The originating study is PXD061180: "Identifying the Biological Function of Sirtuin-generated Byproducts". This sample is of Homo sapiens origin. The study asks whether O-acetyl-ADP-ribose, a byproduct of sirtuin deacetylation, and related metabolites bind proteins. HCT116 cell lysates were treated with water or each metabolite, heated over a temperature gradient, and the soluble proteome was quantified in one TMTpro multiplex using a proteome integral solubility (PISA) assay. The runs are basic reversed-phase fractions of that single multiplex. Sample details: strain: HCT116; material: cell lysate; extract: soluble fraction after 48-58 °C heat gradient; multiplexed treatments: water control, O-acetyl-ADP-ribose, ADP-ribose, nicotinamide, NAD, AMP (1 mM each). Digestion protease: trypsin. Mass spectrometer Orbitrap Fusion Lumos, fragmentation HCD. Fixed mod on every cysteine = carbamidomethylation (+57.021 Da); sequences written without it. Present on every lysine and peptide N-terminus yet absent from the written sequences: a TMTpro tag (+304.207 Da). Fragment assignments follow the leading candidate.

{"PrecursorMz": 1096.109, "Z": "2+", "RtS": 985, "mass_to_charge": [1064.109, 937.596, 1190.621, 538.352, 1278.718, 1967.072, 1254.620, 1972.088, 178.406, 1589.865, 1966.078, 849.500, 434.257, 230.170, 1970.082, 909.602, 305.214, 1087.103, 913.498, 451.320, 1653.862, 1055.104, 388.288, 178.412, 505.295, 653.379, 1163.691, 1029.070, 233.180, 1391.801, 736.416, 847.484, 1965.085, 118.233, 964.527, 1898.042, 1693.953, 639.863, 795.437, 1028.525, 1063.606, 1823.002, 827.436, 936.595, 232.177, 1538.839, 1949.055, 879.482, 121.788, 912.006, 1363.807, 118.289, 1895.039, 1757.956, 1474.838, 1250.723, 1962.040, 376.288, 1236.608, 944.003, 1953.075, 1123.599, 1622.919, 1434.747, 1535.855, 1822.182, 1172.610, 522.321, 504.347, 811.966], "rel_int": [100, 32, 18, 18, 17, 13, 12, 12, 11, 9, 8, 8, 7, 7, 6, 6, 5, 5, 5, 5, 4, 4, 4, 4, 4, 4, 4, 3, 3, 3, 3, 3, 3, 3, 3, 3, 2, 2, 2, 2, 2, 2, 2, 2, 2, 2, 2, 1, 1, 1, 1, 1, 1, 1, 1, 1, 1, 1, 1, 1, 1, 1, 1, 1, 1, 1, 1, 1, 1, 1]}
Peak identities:
305.214	whole tag
434.257	b_1
451.320	y_1
505.295	b_2
538.352	y_2
639.863	b_6++
653.379	y_3
736.416	y_4-CH4SO
827.436	b_9++
847.484	y_10-CH4SO++
849.500	y_5-CH4SO
879.482	y_10++
909.602	a_3
913.498	y_5
937.596	b_3
964.527	y_6-CH4SO
1028.525	y_6
1064.109	p-CH4SO++
1087.103	p-H2O++
1163.691	b_5
1190.621	y_8-CH4SO
1236.608	y_8-H2O
1250.723	a_6
1254.620	y_8
1278.718	b_6
1363.807	a_7
1391.801	b_7
1474.838	b_8-CH4SO
1538.839	b_8
1589.865	b_9-CH4SO
1622.919	y_9-CH4SO
1653.862	b_9
1693.953	y_10-CH4SO
1757.956	y_10
Leading candidate: EAKPEDLM(ox)DSK
Conf.: 99%
Theoretical neutral mass: 2190.2024 Da
Cleavages seen: 9 of 10
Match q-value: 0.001
From protein: Vesicle-associated membrane protein-associated protein B/C (VAPB, O95292)
Location: 108-118
Order not fixed by the main ion series: P4-E5